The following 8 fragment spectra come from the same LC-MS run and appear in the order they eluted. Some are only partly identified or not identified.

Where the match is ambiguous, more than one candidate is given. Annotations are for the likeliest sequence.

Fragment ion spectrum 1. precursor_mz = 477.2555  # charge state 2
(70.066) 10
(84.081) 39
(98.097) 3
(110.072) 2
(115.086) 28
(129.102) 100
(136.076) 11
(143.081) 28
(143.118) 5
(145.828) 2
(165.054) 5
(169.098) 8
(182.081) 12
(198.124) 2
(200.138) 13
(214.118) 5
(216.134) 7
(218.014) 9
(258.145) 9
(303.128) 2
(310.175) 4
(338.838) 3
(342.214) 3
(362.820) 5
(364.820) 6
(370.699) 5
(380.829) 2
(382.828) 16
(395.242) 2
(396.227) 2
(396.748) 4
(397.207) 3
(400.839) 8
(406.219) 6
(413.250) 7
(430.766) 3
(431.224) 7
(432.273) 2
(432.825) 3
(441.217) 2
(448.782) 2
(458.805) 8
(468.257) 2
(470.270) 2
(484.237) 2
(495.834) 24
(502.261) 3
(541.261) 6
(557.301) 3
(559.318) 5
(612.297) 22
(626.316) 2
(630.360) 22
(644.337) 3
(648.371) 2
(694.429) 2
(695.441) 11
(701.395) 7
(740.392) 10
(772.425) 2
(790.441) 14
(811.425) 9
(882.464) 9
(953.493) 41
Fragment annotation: 182.081 y1, 310.175 y2, 397.207 y3, 484.237 y4, 541.261 y5, 612.297 y6, 740.392 y7, 370.699 y7(2+), 811.425 y8, 406.219 y8(2+), 882.464 y9, 143.081 b2, 214.118 b3, 342.214 b4, 413.250 b5, 470.270 b6, 557.301 b7, 644.337 b8, 772.425 b9, 395.242 b5-H2O, 396.227 b5-NH3, 198.124 b5-H2O(2+), 115.086 a2, 303.128 AGSS internal, 84.081 immonium K-NH3, 136.076 immonium Y
Match: AAAKAGSSKY
Chance of being right: 0.99
Backbone bonds with an ion: 9 of 9

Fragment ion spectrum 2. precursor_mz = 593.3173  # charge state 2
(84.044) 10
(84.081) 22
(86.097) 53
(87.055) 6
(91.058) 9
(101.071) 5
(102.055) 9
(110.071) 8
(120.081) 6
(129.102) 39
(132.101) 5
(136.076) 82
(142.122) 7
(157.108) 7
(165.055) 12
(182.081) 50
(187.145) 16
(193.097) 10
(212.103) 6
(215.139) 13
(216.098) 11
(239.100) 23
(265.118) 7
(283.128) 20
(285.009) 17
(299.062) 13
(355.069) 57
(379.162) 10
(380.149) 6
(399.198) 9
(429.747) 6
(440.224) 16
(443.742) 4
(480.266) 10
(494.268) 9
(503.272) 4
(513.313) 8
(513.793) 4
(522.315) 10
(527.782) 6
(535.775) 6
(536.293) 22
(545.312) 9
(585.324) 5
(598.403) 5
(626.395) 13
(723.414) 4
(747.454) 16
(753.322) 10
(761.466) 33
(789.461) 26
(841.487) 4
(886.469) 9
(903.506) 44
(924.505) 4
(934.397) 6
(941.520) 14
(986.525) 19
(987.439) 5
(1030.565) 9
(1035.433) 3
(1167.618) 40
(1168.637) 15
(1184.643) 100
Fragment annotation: 182.081 y1, 283.128 y2, 513.313 b4, 626.395 b5, 789.461 b6, 903.506 b7, 265.118 y2-H2O, 379.162 y3-H2O, 886.469 b7-NH3, 443.742 b7-NH3(2+), 494.268 b8-NH3(2+), 598.403 a5, 761.466 a6, 84.044 immonium E-H2O, 84.081 immonium K-NH3, 86.097 immonium L/I, 87.055 immonium N, 102.055 immonium E, 136.076 immonium Y
Match: RVKEIYNTY
Chance of being right: 0.50
Other possibilities: RVKELYNTY 0.50
The sequence fits with Ile and with Leu.

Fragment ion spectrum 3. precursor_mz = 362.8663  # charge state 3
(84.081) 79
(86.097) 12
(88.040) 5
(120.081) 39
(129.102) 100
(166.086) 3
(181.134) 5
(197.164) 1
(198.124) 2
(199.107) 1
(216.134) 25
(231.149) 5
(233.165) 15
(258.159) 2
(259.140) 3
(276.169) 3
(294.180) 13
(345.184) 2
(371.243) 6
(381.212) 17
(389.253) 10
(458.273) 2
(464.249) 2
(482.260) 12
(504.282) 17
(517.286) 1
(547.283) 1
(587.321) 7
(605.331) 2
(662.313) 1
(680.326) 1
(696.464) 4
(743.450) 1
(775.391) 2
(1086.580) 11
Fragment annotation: 166.086 y1, 294.180 y2, 381.212 y3, 482.260 y4, 276.169 b2, 389.253 b3, 504.282 b4, 605.331 b5, 464.249 y4-H2O, 680.326 y6-H2O, 258.159 b2-H2O, 259.140 b2-NH3, 371.243 b3-H2O, 587.321 b5-H2O, 345.184 b6-NH3(2+), 775.391 b7-H2O, 1086.580 prec, 84.081 immonium K-NH3, 86.097 immonium L/I, 88.040 immonium D, 120.081 immonium F
Match: KFIDTTSKF
Chance of being right: 0.99
Backbone bonds with an ion: 7 of 8

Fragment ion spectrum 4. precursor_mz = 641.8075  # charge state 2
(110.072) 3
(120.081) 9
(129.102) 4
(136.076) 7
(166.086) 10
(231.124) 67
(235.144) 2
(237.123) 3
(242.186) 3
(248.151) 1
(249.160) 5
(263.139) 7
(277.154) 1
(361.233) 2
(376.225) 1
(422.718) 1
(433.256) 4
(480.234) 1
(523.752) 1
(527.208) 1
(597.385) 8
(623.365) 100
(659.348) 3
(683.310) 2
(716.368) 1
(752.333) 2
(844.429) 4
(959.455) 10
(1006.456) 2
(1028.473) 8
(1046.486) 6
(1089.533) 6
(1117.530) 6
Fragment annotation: 166.086 y1, 237.123 y2, 1006.456 y9, 277.154 b2, 433.256 b3, 659.348 b5, 716.368 b6, 844.429 b7, 422.718 b7(2+), 959.455 b8, 480.234 b8(2+), 1046.486 b9, 523.752 b9(2+), 1117.530 b10, 1028.473 b9-H2O, 249.160 a2, 1089.533 a10, 527.208 PEGQD internal, 120.081 immonium F, 136.076 immonium Y
Match: YIRPEGQDSAF
Chance of being right: 0.99
Backbone bonds with an ion: 8 of 10

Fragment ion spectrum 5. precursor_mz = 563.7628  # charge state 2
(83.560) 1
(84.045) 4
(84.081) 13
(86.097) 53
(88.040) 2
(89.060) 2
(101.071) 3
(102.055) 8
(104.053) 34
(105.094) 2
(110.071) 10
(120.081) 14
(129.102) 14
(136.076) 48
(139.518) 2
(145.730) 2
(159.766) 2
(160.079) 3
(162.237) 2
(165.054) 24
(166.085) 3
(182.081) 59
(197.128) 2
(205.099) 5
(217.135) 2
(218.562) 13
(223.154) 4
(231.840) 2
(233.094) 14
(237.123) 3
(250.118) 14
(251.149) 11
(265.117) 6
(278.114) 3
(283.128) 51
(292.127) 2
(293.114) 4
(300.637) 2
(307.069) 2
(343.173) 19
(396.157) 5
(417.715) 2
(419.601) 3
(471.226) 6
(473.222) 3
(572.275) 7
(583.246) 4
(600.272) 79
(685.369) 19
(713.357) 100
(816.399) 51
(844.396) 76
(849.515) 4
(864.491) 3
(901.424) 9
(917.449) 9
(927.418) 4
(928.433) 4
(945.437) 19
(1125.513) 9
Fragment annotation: 182.081 y1, 283.128 y2, 343.173 b3, 471.226 b4, 600.272 b5, 300.637 b5(2+), 713.357 b6, 844.396 b7, 945.437 b8, 473.222 b8(2+), 265.117 y2-H2O, 396.157 y3-H2O, 583.246 b5-NH3, 292.127 b5-NH3(2+), 927.418 b8-H2O, 928.433 b8-NH3, 572.275 a5, 816.399 a7, 917.449 a8, 205.099 MT-CO internal, 233.094 MT internal, 84.045 immonium E-H2O, 86.097 immonium L/I, 88.040 immonium D, 101.071 immonium Q, 102.055 immonium E, 104.053 immonium M, 136.076 immonium Y
Match: RADQELMTY
Chance of being right: 0.99
Backbone bonds with an ion: 6 of 8

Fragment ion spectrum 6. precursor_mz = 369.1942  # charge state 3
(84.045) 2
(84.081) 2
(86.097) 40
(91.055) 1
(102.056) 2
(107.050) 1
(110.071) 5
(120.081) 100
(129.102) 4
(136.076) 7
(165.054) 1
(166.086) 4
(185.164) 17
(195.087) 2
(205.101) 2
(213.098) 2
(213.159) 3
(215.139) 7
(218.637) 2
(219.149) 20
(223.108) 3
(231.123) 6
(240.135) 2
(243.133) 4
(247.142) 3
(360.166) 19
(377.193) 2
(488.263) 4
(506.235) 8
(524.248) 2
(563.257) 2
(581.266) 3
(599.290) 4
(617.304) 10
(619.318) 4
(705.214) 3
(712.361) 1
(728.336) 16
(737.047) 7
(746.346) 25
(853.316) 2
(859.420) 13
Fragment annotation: 166.086 y1, 223.108 y2, 360.166 y3, 488.263 y4, 617.304 y5, 746.346 y6, 247.142 b2, 599.290 y5-H2O, 728.336 y6-H2O, 219.149 a2, 185.164 VI-CO internal, 195.087 HG internal, 213.159 VI internal, 215.139 IE-CO internal, 243.133 IE internal, 524.248 EEKH internal, 84.045 immonium E-H2O, 84.081 immonium K-NH3, 86.097 immonium L/I, 102.056 immonium E, 110.071 immonium H, 120.081 immonium F
Match: FVIEEKHGF
Chance of being right: 0.99
Backbone bonds with an ion: 7 of 8

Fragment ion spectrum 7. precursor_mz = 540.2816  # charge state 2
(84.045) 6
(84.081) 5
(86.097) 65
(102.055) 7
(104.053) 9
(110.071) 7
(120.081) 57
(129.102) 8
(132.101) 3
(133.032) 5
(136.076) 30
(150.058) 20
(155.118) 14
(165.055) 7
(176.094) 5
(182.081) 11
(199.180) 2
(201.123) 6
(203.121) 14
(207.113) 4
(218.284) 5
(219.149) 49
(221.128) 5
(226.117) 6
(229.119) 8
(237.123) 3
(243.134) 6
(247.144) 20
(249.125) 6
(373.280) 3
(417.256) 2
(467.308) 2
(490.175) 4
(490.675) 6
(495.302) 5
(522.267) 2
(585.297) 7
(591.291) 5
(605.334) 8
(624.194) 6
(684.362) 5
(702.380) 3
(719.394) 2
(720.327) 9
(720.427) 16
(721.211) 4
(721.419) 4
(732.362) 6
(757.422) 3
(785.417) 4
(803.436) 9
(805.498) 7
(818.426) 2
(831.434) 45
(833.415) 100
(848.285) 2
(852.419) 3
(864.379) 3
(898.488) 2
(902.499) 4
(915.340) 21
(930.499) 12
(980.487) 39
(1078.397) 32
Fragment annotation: 150.058 y1, 249.125 y2, 591.291 y5, 720.327 y6, 833.415 y7, 980.487 y8, 247.144 b2, 831.434 b7, 930.499 b8, 219.149 a2, 803.436 a7, 201.123 EV-CO internal, 229.119 EV internal, 243.134 LE internal, 84.045 immonium E-H2O, 86.097 immonium L/I, 102.055 immonium E, 104.053 immonium M, 120.081 immonium F
Match: VFLERGEVM
Chance of being right: 0.99
Backbone bonds with an ion: 6 of 8

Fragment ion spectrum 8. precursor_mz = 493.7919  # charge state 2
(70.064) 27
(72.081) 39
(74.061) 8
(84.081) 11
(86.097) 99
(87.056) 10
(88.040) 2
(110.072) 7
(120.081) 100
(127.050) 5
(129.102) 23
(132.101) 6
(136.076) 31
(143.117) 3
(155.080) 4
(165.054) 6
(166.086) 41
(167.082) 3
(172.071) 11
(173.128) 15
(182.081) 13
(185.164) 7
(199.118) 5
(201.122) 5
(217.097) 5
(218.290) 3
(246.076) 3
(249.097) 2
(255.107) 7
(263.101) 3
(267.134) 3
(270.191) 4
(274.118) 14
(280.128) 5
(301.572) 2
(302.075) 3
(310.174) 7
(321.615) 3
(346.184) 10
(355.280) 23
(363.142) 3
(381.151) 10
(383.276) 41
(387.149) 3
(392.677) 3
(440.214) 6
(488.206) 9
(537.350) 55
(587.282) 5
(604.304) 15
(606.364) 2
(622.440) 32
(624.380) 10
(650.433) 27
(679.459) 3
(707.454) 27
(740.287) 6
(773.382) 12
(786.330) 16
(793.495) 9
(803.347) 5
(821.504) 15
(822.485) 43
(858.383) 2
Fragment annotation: 166.086 y1, 280.128 y2, 604.304 y6, 270.191 b2, 383.276 b3, 537.350 b5, 650.433 b6, 707.454 b7, 821.504 b8, 263.101 y2-NH3, 587.282 y6-NH3, 355.280 a3, 622.440 a6, 679.459 a7, 155.080 PG internal, 172.071 GN internal, 70.064 immonium P, 86.097 immonium L/I, 87.056 immonium N, 120.081 immonium F
Match: RIIPGIGNF
Chance of being right: 0.99
Backbone bonds with an ion: 6 of 8

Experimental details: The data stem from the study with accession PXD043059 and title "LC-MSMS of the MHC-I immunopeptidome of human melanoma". Sample: Homo sapiens. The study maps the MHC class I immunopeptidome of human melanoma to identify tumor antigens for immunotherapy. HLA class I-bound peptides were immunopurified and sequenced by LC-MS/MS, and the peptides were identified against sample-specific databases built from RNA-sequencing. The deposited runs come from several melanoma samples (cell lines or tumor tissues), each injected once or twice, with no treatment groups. Conditions of this sample: extract: MHC class I immunoprecipitated peptides. No protease was added before measurement. The experiment used orbitrap as its mass spectrometer.